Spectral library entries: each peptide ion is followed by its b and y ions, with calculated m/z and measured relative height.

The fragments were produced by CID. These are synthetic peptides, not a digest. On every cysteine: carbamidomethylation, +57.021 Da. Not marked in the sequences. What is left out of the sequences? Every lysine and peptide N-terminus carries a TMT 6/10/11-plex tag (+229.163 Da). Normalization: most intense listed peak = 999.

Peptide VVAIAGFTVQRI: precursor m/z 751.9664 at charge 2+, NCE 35
Ion at 288.203, int. 30 [y2]
Ion at 329.239, int. 509 [b1]
Ion at 382.227, int. 10 [y6 2+]
Ion at 416.262, int. 40 [y3]
Ion at 428.307, int. 460 [b2]
Ion at 499.344, int. 729 [b3]
Ion at 515.330, int. 60 [y4]
Ion at 612.428, int. 609 [b4]
Ion at 616.378, int. 110 [y5]
Ion at 683.465, int. 480 [b5]
Ion at 686.419, int. 619 [b11 2+]
Ion at 740.487, int. 180 [b6]
Ion at 763.446, int. 80 [y6]
Ion at 820.468, int. 509 [y7]
Ion at 887.555, int. 220 [b7]
Ion at 891.505, int. 879 [y8]
Ion at 988.603, int. 190 [b8]
Ion at 1004.589, int. 480 [y9]
Ion at 1075.626, int. 699 [y10]
Ion at 1087.671, int. 30 [b9]
Ion at 1174.694, int. 999 [y11]
Ion at 1215.730, int. 60 [b10]

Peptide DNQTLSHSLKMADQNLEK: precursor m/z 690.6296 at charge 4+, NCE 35
Ion at 309.705, int. 10 [y3 2+]
Ion at 345.197, int. 50 [b1]
Ion at 376.276, int. 310 [y1]
Ion at 430.756, int. 10 [y5 2+]
Ion at 459.240, int. 30 [b2]
Ion at 488.269, int. 20 [y6 2+]
Ion at 505.318, int. 490 [y2]
Ion at 513.264, int. 120 [b7 2+]
Ion at 528.303, int. 260 [b10 3+]
Ion at 549.988, int. 20 [y10 3+]
Ion at 556.780, int. 250 [b8 2+]
Ion at 571.983, int. 240 [b11 3+]
Ion at 578.999, int. 50 [y11 3+]
Ion at 587.299, int. 90 [b3]
Ion at 589.308, int. 60 [y8 2+]
Ion at 595.662, int. 220 [b12 3+]
Ion at 613.322, int. 70 [b9 2+]
Ion at 618.402, int. 250 [y3]
Ion at 624.685, int. 190 [y12 3+]
Ion at 634.005, int. 999 [b13 3+]
Ion at 653.696, int. 150 [y13 3+]
Ion at 676.691, int. 280 [b14 3+]
Ion at 714.705, int. 290 [b15 3+]
Ion at 725.073, int. 20 [y15 3+]
Ion at 732.445, int. 130 [y4]
Ion at 752.400, int. 210 [b16 3+]
Ion at 767.937, int. 210 [y9 2+]
Ion at 791.951, int. 60 [b10 2+]
Ion at 795.414, int. 90 [b17 3+]
Ion at 801.430, int. 170 [b5]
Ion at 805.774, int. 40 [y17 3+]
Ion at 824.479, int. 300 [y10 2+]
Ion at 857.472, int. 60 [b11 2+]
Ion at 860.504, int. 230 [y5]
Ion at 867.995, int. 649 [y11 2+]
Ion at 888.462, int. 190 [b6]
Ion at 892.990, int. 40 [b12 2+]
Ion at 936.524, int. 130 [y12 2+]
Ion at 950.504, int. 100 [b13 2+]
Ion at 975.531, int. 90 [y6]
Ion at 980.040, int. 170 [y13 2+]
Ion at 1014.533, int. 60 [b14 2+]
Ion at 1025.521, int. 10 [b7]
Ion at 1036.582, int. 20 [y14 2+]
Ion at 1046.568, int. 40 [y7]
Ion at 1071.554, int. 40 [b15 2+]
Ion at 1177.608, int. 40 [y8]
Ion at 1225.637, int. 20 [b9]

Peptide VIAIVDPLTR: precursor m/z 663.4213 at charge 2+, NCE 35
Ion at 301.169, int. 20 [y5 2+]
Ion at 329.239, int. 60 [b1]
Ion at 442.323, int. 50 [b2]
Ion at 486.303, int. 999 [y4]
Ion at 513.360, int. 70 [b3]
Ion at 601.330, int. 10 [y5]
Ion at 626.444, int. 80 [b4]
Ion at 700.399, int. 10 [y6]
Ion at 725.512, int. 40 [b5]
Ion at 813.483, int. 20 [y7]
Ion at 840.539, int. 879 [b6]
Ion at 884.520, int. 40 [y8]
Ion at 997.604, int. 60 [y9]

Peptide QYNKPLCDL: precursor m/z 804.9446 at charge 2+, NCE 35
Ion at 358.229, int. 50 [b1]
Ion at 407.159, int. 10 [y3]
Ion at 496.800, int. 100 [b4 2+]
Ion at 521.292, int. 30 [b2]
Ion at 545.326, int. 10 [b5 2+]
Ion at 601.869, int. 70 [b6 2+]
Ion at 617.296, int. 50 [y5]
Ion at 635.335, int. 50 [b3]
Ion at 681.884, int. 100 [b7 2+]
Ion at 739.397, int. 999 [b8 2+]
Ion at 974.554, int. 40 [y6]
Ion at 992.593, int. 100 [b4]
Ion at 1088.597, int. 40 [y7]
Ion at 1089.646, int. 20 [b5]
Ion at 1202.730, int. 10 [b6]
Ion at 1251.661, int. 60 [y8]

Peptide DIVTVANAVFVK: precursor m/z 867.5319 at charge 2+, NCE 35
Ion at 345.197, int. 500 [b1]
Ion at 376.276, int. 490 [y1]
Ion at 458.281, int. 500 [b2]
Ion at 475.344, int. 330 [y2]
Ion at 557.350, int. 649 [b3]
Ion at 622.413, int. 799 [y3]
Ion at 658.397, int. 500 [b4]
Ion at 721.481, int. 420 [y4]
Ion at 757.466, int. 629 [b5]
Ion at 792.518, int. 270 [y5]
Ion at 828.503, int. 519 [b6]
Ion at 906.561, int. 490 [y6]
Ion at 942.546, int. 270 [b7]
Ion at 977.598, int. 999 [y7]
Ion at 1013.583, int. 509 [b8]
Ion at 1076.667, int. 350 [y8]
Ion at 1112.651, int. 500 [b9]
Ion at 1177.714, int. 729 [y9]
Ion at 1259.720, int. 270 [b10]
Ion at 1276.783, int. 400 [y10]
Ion at 1358.788, int. 250 [b11]
Ion at 1389.867, int. 170 [y11]

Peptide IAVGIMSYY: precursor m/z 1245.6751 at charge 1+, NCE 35
Ion at 414.291, int. 302 [b2]
Ion at 513.360, int. 447 [b3]
Ion at 563.217, int. 13 [y4]
Ion at 570.381, int. 670 [b4]
Ion at 683.465, int. 959 [b5]
Ion at 814.506, int. 999 [b6]
Ion at 832.391, int. 26 [y7]
Ion at 901.538, int. 920 [b7]
Ion at 903.428, int. 79 [y8]
Ion at 1064.601, int. 500 [b8]

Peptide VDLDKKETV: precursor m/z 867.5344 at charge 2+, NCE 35
Ion at 329.239, int. 70 [b1]
Ion at 444.266, int. 390 [b2]
Ion at 531.850, int. 989 [y5 2+]
Ion at 557.350, int. 60 [b3]
Ion at 589.363, int. 50 [y6 2+]
Ion at 645.905, int. 999 [y7 2+]
Ion at 672.377, int. 949 [b4]
Ion at 693.950, int. 280 [b6 2+]
Ion at 703.419, int. 200 [y8 2+]
Ion at 705.434, int. 120 [y4]
Ion at 758.471, int. 669 [b7 2+]
Ion at 808.995, int. 370 [b8 2+]
Ion at 1029.635, int. 60 [b5]
Ion at 1062.692, int. 939 [y5]
Ion at 1177.719, int. 90 [y6]
Ion at 1290.803, int. 320 [y7]
Ion at 1405.830, int. 170 [y8]

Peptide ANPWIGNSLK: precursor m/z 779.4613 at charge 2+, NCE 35
Ion at 301.207, int. 170 [b1]
Ion at 376.276, int. 220 [y1]
Ion at 415.250, int. 509 [b2]
Ion at 489.360, int. 110 [y2]
Ion at 512.303, int. 90 [b3]
Ion at 572.340, int. 40 [y8 2+]
Ion at 576.392, int. 150 [y3]
Ion at 629.361, int. 10 [y9 2+]
Ion at 690.435, int. 130 [y4]
Ion at 698.382, int. 390 [b4]
Ion at 747.456, int. 999 [y5]
Ion at 811.466, int. 400 [b5]
Ion at 860.540, int. 380 [y6]
Ion at 868.488, int. 100 [b6]
Ion at 982.531, int. 100 [b7]
Ion at 1046.620, int. 130 [y7]
Ion at 1069.563, int. 100 [b8]
Ion at 1143.672, int. 989 [y8]
Ion at 1182.647, int. 130 [b9]
Ion at 1257.715, int. 230 [y9]

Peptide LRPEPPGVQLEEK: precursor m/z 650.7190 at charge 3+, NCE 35
Ion at 250.181, int. 20 [b2 2+]
Ion at 298.708, int. 30 [b3 2+]
Ion at 343.254, int. 40 [b1]
Ion at 363.229, int. 410 [b4 2+]
Ion at 376.276, int. 320 [y1]
Ion at 411.755, int. 90 [b5 2+]
Ion at 438.255, int. 20 [y5 2+]
Ion at 460.282, int. 70 [b6 2+]
Ion at 487.790, int. 80 [y6 2+]
Ion at 488.793, int. 250 [b7 2+]
Ion at 499.355, int. 70 [b2]
Ion at 505.318, int. 539 [y2]
Ion at 538.327, int. 250 [b8 2+]
Ion at 564.827, int. 40 [y8 2+]
Ion at 596.408, int. 20 [b3]
Ion at 602.356, int. 999 [b9 2+]
Ion at 613.353, int. 280 [y9 2+]
Ion at 634.361, int. 589 [y3]
Ion at 658.898, int. 410 [b10 2+]
Ion at 723.419, int. 599 [b11 2+]
Ion at 725.451, int. 360 [b4]
Ion at 726.401, int. 130 [y11 2+]
Ion at 747.445, int. 559 [y4]
Ion at 787.941, int. 280 [b12 2+]
Ion at 804.451, int. 60 [y12 2+]
Ion at 822.503, int. 30 [b5]
Ion at 875.504, int. 170 [y5]
Ion at 974.572, int. 30 [y6]
Ion at 976.578, int. 100 [b7]
Ion at 1031.593, int. 50 [y7]
Ion at 1075.646, int. 220 [b8]
Ion at 1128.646, int. 30 [y8]
Ion at 1203.705, int. 70 [b9]
Ion at 1225.699, int. 180 [y9]
Ion at 1316.789, int. 10 [b10]

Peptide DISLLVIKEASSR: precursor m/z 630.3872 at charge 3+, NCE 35
Ion at 262.151, int. 62 [y2]
Ion at 345.197, int. 343 [b1]
Ion at 349.183, int. 62 [y3]
Ion at 420.220, int. 656 [y4]
Ion at 453.764, int. 125 [y6 2+]
Ion at 458.281, int. 156 [b2]
Ion at 510.306, int. 219 [y7 2+]
Ion at 545.313, int. 219 [b3]
Ion at 549.263, int. 219 [y5]
Ion at 559.840, int. 219 [y8 2+]
Ion at 616.382, int. 812 [y9 2+]
Ion at 658.397, int. 468 [b4]
Ion at 670.950, int. 624 [b8 2+]
Ion at 672.924, int. 125 [y10 2+]
Ion at 716.440, int. 500 [y11 2+]
Ion at 735.471, int. 999 [b9 2+]
Ion at 770.989, int. 343 [b10 2+]
Ion at 771.481, int. 905 [b5]
Ion at 772.982, int. 718 [y12 2+]
Ion at 814.505, int. 343 [b11 2+]
Ion at 858.021, int. 749 [b12 2+]
Ion at 870.550, int. 312 [b6]
Ion at 906.521, int. 156 [y6]
Ion at 983.634, int. 125 [b7]
Ion at 1019.605, int. 187 [y7]
Ion at 1118.673, int. 62 [y8]
Ion at 1231.757, int. 31 [y9]